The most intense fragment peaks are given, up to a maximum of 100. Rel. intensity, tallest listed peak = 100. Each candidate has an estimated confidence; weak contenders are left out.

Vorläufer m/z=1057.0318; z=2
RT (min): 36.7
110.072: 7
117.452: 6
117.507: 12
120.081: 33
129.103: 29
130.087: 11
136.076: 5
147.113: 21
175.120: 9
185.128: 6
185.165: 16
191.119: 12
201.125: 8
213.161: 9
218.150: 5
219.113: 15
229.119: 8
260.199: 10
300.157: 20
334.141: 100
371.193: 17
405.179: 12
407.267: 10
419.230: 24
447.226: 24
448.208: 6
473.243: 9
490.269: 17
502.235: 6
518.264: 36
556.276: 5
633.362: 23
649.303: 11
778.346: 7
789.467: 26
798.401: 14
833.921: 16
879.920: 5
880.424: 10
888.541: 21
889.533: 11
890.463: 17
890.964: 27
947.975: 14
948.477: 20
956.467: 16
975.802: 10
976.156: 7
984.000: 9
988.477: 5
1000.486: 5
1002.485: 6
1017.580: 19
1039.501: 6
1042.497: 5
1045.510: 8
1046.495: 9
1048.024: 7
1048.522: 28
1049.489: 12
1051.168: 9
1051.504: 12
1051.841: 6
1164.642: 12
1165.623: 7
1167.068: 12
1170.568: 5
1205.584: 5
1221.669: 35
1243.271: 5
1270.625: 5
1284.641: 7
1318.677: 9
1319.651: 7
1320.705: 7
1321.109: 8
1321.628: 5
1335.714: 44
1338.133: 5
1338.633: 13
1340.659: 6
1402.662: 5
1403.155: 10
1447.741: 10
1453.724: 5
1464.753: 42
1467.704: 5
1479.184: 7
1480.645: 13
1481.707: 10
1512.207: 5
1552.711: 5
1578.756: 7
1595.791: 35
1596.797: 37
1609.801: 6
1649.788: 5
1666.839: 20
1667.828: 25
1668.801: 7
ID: FADLAMENGFEVRPEFLK (0.99)
Monoisotopic mass: 2112.0350 Da | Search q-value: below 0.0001 | Neutral mass: 2112.049 Da
Assignments: b3 (334.14), y11 (1335.71), y12 (1464.75), y13 isotope (1596.80), b5 (518.26), y10 (1221.67), y13 (1595.79), F immonium (120.08), y1-H2O (129.10), precursor-NH3++ (1048.52), y15++ isotope (890.96), y6 (789.47), y14 isotope (1667.83), b4 (447.23), a4 (419.23), y5 (633.36), y1 (147.11), y7 (888.54), y16++ isotope (948.48), internal ADL (300.16), y14 (1666.84), y8 (1017.58), internal ADLA (371.19), a5 (490.27), y15++ (890.46), y14++ (833.92), b2 (219.11), y16++ (947.98), y13++ (798.40), y9 (1164.64), a2 (191.12), b6 (649.30), y1-NH3 (130.09), y12-NH3 (1447.74), y3 (407.27), y2 (260.20), y11-NH3 (1318.68), internal DL-CO (201.13), internal DL (229.12), precursor-H2O++ (1048.02), b7 (778.35), y13-NH3 (1578.76), internal LA (185.13)

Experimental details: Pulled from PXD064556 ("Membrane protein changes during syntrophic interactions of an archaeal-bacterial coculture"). Species listed for the study: Nitratidesulfovibrio vulgaris str. Hildenborough and Methanococcus maripaludis S2. Recorded for this sample: material: whole cells; medium: CCMA medium, anaerobic, 37 °C; time: stationary phase. The proteins underwent trypsin digestion. MS/MS on Orbitrap Exploris 480, fragmentation by HCD.